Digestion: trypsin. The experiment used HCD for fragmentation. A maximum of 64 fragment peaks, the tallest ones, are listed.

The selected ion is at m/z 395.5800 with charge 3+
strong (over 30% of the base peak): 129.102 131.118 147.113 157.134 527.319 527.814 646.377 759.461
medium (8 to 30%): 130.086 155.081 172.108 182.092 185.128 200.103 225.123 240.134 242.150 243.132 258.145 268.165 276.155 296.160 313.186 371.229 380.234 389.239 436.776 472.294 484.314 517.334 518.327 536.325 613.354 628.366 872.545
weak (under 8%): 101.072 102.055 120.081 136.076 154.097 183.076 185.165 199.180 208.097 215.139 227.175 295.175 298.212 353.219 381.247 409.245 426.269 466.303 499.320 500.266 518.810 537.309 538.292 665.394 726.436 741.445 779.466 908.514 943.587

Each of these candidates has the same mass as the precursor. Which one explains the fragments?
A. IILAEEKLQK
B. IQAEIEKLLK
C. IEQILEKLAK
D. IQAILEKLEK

Choose D, IQAILEKLEK.

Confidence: 99%
Peak identities:
101.072,imm. Q
102.055,imm. E
129.102,y1-H2O
130.086,y1-NH3
147.113,y1
157.134,internal AI-CO
172.108,internal QA-CO
185.128,internal AI
199.180,internal IL-CO
200.103,internal QA
215.139,internal LE-CO
225.123,b2-NH3
227.175,internal IL
242.150,b2
243.132,internal LE
258.145,y2-H2O
276.155,y2
295.175,b3-H2O
296.160,b3-NH3
298.212,internal AIL
313.186,b3
371.229,y3-H2O
380.234,y6^2
389.239,y3
409.245,b4-NH3
426.269,b4
436.776,y7^2
472.294,y8^2
484.314,internal ILEK
499.320,y4-H2O
517.334,y4
527.319,y9-H2O^2
527.814,y9-NH3^2
536.325,y9^2
628.366,y5-H2O
646.377,y5
741.445,y6-H2O
759.461,y6
779.466,b7-NH3
872.545,y7
943.587,y8